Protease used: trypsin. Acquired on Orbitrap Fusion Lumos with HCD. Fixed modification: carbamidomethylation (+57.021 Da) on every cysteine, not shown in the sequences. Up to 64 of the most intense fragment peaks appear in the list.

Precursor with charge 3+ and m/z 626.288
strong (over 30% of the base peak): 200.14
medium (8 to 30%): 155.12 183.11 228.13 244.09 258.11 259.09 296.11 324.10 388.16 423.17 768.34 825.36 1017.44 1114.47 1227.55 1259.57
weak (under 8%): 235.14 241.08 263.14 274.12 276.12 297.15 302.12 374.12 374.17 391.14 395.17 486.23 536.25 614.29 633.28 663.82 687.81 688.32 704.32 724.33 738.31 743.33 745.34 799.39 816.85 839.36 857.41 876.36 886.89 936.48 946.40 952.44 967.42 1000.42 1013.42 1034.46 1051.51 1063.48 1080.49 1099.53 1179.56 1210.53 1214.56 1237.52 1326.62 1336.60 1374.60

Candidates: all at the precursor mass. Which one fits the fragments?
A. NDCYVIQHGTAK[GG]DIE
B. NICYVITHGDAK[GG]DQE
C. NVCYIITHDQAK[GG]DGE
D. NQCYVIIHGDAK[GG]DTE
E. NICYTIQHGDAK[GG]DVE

B = NICYVITHGDAK[GG]DQE. Matched b and y ions stand at 1 for A, 15 for B, 6 for C, 0 for D and 6 for E.

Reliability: 0.99
Interpreted peaks:
200.14 a2
228.13 b2
235.14 int YV-CO
244.09 int DQ
258.11 y2-H2O
259.09 y2-NH3
263.14 int YV
274.12 int IC
276.12 y2
296.11 int CY-CO
324.10 int CY
374.12 y3-NH3
388.16 b3
391.14 y3
423.17 int CYV
486.23 int K[GG]DQ
536.25 int ICYV
614.29 y10²⁺
633.28 y4
663.82 y11²⁺
704.32 y5
745.34 y12²⁺
816.85 y13-NH3²⁺
825.36 y13²⁺
876.36 y7
1013.42 y8
1114.47 y9
1210.53 y10-NH3
1227.55 y10
1326.62 y11